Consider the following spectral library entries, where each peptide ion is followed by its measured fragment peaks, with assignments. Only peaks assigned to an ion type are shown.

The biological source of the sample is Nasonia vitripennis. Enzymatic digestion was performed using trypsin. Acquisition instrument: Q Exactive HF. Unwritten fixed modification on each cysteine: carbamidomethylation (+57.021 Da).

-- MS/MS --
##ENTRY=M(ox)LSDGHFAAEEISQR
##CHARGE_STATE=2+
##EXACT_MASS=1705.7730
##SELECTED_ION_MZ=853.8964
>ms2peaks
- 175.119 (17) (y1)
- 233.131 (15) (a2)
- 261.126 (10) (b2)
- 390.209 (13) (y3)
- 503.293 (13) (y4)
- 593.267 (9) (b6-CH4SO)
- 629.271 (11) (a6)
- 632.333 (12) (y5)
- 657.265 (14) (b6)
- 723.834 (25) (y13^2+)
- 740.334 (11) (b7-CH4SO)
- 761.378 (14) (y6)
- 804.338 (12) (b7)
- 821.895 (100) (precursor-CH4SO^2+)
- 832.415 (31) (y7)
- 844.884 (19) (precursor-H2O^2+)
- 903.452 (50) (y8)
- 1050.521 (55) (y9)
- 1187.573 (9) (y10)
- 1244.601 (13) (y11)
- 1359.628 (8) (y12)
Estimated probability: 99%

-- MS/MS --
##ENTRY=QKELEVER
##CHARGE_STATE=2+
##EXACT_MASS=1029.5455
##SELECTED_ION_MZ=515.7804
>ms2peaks
- 72.081 (7) (imm. V)
- 84.081 (13) (imm. K-NH3)
- 86.097 (6) (imm. L/I)
- 101.071 (4) (a1)
- 102.055 (4) (imm. E)
- 175.119 (20) (y1)
- 239.150 (22) (b2-H2O)
- 240.133 (24) (b2-NH3)
- 304.161 (8) (y2)
- 368.195 (2) (b3-H2O)
- 369.176 (12) (b3-NH3)
- 386.205 (4) (b3)
- 403.230 (17) (y3)
- 451.753 (5) (y7^2+)
- 482.263 (5) (b4-NH3)
- 506.775 (100) (precursor-H2O^2+)
- 532.272 (26) (y4)
- 645.357 (29) (y5)
- 756.389 (6) (y6-H2O)
- 774.399 (43) (y6)
Estimated probability: 99%

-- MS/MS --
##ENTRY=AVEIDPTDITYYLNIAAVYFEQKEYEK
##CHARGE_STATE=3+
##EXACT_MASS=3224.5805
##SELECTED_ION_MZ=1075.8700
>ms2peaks
- 228.133 (14) (int LN)
- 229.117 (13) (int VE)
- 243.132 (18) (int EI)
- 300.154 (100) (b3)
- 314.133 (23) (int DPT)
- 340.148 (30) (int EID-H2O)
- 358.157 (19) (int EID)
- 429.158 (13) (int DPTD)
- 528.263 (25) (b5)
- 691.323 (13) (int PTDITY)
- 866.418 (14) (y14^2+)
- 1004.495 (18) (y16^2+)
- 1100.520 (20) (y8)
- 1136.558 (26) (y18^2+)
- 1263.580 (45) (y9)
- 1349.671 (48) (y22^2+)
- 1362.654 (22) (y10)
- 1407.178 (23) (y23^2+)
- 1433.698 (29) (y11)
- 1504.735 (54) (y12)
- 1617.791 (16) (y13)
- 1731.834 (33) (y14)
- 1844.954 (25) (y15)
- 1845.933 (23) (b17-H2O)
- 2008.010 (22) (y16)
Estimated probability: 99%

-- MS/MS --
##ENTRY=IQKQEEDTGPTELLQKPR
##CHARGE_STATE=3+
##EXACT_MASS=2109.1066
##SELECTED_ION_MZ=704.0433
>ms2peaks
- 175.118 (16) (y1)
- 225.123 (23) (b2-NH3)
- 242.149 (75) (b2)
- 257.159 (14) (int QK)
- 272.171 (57) (y2)
- 400.266 (44) (y3)
- 498.305 (17) (b4)
- 528.324 (76) (y4)
- 541.321 (33) (y9^2+)
- 569.832 (25) (y10^2+)
- 620.357 (36) (y11^2+)
- 623.662 (36) (y16^3+)
- 641.409 (83) (y5)
- 677.865 (16) (y12^2+)
- 742.384 (20) (y13^2+)
- 754.491 (53) (y6)
- 806.912 (37) (y14^2+)
- 861.933 (21) (y15-H2O^2+)
- 862.430 (46) (y15-NH3^2+)
- 870.941 (42) (y15^2+)
- 883.538 (36) (y7)
- 926.482 (17) (y16-NH3^2+)
- 934.988 (100) (y16^2+)
- 984.585 (28) (y8)
- 1029.474 (15) (b9)
- 1081.634 (32) (y9)
- 1138.659 (29) (y10)
- 1239.703 (18) (y11)
Estimated probability: 99%